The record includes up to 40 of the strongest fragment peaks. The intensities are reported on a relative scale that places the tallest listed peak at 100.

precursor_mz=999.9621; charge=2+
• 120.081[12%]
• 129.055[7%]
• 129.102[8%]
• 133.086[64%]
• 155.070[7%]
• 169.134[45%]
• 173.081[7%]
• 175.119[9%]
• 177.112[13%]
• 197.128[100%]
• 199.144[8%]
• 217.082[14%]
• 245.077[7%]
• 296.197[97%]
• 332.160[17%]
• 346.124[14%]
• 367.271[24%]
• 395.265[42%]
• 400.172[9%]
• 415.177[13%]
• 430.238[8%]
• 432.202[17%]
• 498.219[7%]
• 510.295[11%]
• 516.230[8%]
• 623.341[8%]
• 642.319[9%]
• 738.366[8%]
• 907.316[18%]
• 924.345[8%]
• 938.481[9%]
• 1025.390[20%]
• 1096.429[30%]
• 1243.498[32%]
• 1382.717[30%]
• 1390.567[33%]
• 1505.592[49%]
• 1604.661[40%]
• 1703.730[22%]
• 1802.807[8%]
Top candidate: VPVVVDFFATW(diox)C(cam)NPC(cam)R
Chance of being right: 90%
Mods: dioxidation on W11, carbamidomethylation on C12 and carbamidomethylation on C15; Chemical formula: C90H131N23O25S2; Calculated mass: 1997.9128 Da; Share of listed intensity explained: 72%; Observed mass: 1997.910 Da
Ions assigned: 175.12 y1 | 432.20 y3 | 924.35 y6 | 1025.39 y7 | 1096.43 y8 | 1243.50 y9 | 1390.57 y10 | 1505.59 y11 | 1604.66 y12 | 1703.73 y13 | 1802.81 y14 | 197.13 b2 | 296.20 b3 | 395.27 b4 | 415.18 y3-NH3 | 907.32 y6-NH3 | 169.13 a2 | 367.27 a4 | 199.14 internal VV | 510.30 internal PVVVD | 120.08 imm(F)

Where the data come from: Species listed for the study: Spodoptera frugiperda and Trichoplusia ni. Protease for the digest: trypsin. Where isotope peaks gave a fragment's charge, it was converted to its singly charged m/z.